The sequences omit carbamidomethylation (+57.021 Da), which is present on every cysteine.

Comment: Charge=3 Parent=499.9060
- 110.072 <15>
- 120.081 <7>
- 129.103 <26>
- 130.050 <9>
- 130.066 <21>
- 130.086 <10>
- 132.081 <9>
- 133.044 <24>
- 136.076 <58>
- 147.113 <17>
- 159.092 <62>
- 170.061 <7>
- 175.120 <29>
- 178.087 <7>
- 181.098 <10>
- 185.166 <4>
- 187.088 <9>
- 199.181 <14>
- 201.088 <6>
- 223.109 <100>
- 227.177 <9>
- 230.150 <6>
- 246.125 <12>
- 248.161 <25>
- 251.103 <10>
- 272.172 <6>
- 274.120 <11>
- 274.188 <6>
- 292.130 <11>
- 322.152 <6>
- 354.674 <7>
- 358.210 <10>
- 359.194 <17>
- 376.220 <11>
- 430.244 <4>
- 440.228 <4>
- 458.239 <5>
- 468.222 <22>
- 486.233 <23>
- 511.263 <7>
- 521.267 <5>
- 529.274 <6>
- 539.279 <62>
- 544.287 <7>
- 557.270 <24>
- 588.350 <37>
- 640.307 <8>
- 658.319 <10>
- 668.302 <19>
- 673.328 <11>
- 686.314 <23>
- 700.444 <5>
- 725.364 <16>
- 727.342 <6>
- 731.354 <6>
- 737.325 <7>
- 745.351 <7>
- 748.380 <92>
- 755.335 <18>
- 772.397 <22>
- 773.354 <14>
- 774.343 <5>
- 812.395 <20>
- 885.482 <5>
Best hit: (ac)-SRAEAESWYQTK
ID confidence: likely
Measured neutral mass: 1496.696 Da
Annotation:
147.113	y1 +K
248.161	y2 +T
376.220	y3 +Q
539.279	y4 +Y
725.364	y5 +W
812.395	y6 +S
130.050	b1 +(ac)-S
486.233	b4 +RAE
557.270	b5 +A
686.314	b6 +E
129.103	y1-H2O
130.086	y1-NH3
230.150	y2-H2O
358.210	y3-H2O
359.194	y3-NH3
354.674	y5-NH3 2+
468.222	b4-H2O
668.302	b6-H2O
755.335	b7-H2O
458.239	a4
529.274	a5
658.319	a6
201.088	int AE
246.125	int SW-CO
274.120	int SW
292.130	int YQ
136.076	immonium Y
159.092	immonium W

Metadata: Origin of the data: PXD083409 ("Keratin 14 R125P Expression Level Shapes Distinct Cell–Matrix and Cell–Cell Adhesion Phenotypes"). The sample analysed here came from Homo sapiens. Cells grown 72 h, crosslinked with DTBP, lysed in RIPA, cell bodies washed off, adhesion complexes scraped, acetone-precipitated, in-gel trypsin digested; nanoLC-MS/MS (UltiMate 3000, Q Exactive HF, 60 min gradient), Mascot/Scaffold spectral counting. Experimental condition: material: integrin adhesion complexes from keratinocytes; time: 72 h culture; extract: DTBP-crosslinked integrin adhesion complex isolation, in-gel trypsin digestion. Digestion of the proteins employed trypsin. Instrument for these spectra: Q Exactive HF.